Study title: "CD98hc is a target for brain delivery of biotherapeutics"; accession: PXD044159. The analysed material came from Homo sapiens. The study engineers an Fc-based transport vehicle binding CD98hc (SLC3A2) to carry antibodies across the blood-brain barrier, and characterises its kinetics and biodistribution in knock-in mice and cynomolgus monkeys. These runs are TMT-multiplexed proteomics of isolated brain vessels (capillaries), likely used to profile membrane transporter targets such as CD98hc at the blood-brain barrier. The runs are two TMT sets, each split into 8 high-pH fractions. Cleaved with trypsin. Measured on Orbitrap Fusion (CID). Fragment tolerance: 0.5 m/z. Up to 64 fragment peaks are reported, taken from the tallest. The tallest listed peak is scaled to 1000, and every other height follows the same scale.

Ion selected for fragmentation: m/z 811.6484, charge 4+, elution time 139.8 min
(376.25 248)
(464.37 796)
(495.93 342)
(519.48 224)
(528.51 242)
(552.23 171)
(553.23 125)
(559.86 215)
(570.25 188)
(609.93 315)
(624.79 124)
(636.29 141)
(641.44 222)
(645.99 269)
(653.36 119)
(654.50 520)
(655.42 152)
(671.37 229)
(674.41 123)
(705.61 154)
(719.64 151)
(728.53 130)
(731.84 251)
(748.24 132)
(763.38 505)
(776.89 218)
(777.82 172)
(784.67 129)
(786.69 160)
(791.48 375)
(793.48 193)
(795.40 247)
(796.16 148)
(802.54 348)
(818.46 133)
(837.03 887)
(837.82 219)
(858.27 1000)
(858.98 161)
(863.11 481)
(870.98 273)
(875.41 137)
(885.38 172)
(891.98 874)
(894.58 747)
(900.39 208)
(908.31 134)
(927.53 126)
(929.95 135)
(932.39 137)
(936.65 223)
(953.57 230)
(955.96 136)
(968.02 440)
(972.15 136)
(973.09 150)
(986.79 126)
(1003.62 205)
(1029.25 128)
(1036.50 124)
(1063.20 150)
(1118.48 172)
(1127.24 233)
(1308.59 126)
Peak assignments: y5 = 894.58 | b14-H2O++ = 645.99 | y1 = 376.25 | b21++ = 1127.24 | b7 = 671.37 | b16-H2O++ = 776.89 | b6 = 570.25 | b6-H2O = 552.23 | b20++ = 1063.20 | b15++ = 728.53 | b14 = 1308.59 | b7-H2O = 653.36
Interpretation: VSVVANTPSGPVEAFDFDEYQPEM[Oxidation]LEK[TMT6plex] [75%]; alternatively VSVVANTPSGPVEAFDFDEYQP[Oxidation]EMLEK[TMT6plex] [15%]
Positional isomers that this scan does not fully resolve.
Protein's organism: Homo sapiens; Measured neutral mass: 3242.564 Da